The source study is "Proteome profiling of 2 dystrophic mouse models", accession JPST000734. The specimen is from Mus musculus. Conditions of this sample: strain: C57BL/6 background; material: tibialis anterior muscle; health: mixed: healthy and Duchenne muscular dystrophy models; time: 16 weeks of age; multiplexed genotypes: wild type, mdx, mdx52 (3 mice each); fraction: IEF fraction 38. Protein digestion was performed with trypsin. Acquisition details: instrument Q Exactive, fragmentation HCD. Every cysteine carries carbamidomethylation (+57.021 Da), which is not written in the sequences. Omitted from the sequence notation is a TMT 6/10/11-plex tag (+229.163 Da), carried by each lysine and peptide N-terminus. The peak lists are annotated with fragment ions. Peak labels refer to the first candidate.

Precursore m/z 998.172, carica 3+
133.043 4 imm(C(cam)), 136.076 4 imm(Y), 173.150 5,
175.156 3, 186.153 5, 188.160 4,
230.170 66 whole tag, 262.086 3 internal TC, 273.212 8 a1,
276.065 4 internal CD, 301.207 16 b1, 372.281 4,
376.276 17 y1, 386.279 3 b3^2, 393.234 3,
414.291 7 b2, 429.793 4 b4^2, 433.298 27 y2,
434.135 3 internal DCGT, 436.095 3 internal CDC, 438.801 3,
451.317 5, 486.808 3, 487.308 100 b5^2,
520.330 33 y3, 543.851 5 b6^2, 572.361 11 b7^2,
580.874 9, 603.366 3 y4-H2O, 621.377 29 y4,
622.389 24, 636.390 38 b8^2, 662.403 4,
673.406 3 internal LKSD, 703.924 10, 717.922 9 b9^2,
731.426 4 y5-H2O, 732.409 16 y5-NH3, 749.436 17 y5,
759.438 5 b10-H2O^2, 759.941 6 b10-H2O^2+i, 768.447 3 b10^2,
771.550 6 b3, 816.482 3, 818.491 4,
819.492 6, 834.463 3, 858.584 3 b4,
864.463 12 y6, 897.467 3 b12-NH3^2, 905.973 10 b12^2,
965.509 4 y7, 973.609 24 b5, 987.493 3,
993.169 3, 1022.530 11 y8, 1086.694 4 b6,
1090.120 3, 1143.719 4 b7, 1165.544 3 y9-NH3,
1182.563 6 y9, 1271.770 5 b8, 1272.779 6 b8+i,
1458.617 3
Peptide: ALKSDIGQYTCDCGTDQTSGK, probability 99%
Molecular formula: C116[13C]12H209N30[15N]3O44S2; Explained intensity: 83%; Source protein: Titin (Ttn, A2ASS6); Organism: Mus musculus; Residues whose order the peaks leave open: C11-D12